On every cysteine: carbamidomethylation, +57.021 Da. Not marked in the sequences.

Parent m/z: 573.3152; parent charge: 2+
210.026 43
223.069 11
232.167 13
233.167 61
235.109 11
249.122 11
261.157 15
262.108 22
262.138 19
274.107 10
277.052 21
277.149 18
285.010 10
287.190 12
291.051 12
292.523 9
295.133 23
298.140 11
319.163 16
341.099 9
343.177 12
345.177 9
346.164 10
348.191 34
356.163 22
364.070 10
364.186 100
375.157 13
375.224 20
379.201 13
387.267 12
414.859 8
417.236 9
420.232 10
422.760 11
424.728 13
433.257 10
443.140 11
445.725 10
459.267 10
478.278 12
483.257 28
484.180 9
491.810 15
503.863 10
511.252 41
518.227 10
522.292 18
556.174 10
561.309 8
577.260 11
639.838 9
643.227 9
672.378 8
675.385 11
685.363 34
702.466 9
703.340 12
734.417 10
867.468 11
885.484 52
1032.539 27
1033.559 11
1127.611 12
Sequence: LFSLYFIDK
Est. probability: 0.99
PTMs: none
Molecular formula: C58H84N10O14
Precursor mass error: -0.9 ppm
Bonds covered: 7 of 8
Protein match: Acyl-coenzyme A oxidase (POX1, P13711)
Protein positions: 624-632
Organism: Saccharomyces cerevisiae
What each peak is:
ion	m/z
y2	262.138
y3	375.224
y4	522.292
y5	685.363
y5(2+)	343.177
y7	885.484
y8	1032.539
b2	261.157
b3	348.191
y7-18	867.468
a2	233.167
internal SLY	364.186
internal FSLY	511.252

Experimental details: The material is from Saccharomyces cerevisiae. Sample conditions: material: mitochondria. Proteins were cut into peptides with trypsin. Spectrometer: impact II. Peaks come from MaxQuant's processed lists, in which most multiply charged fragments are given as 1+.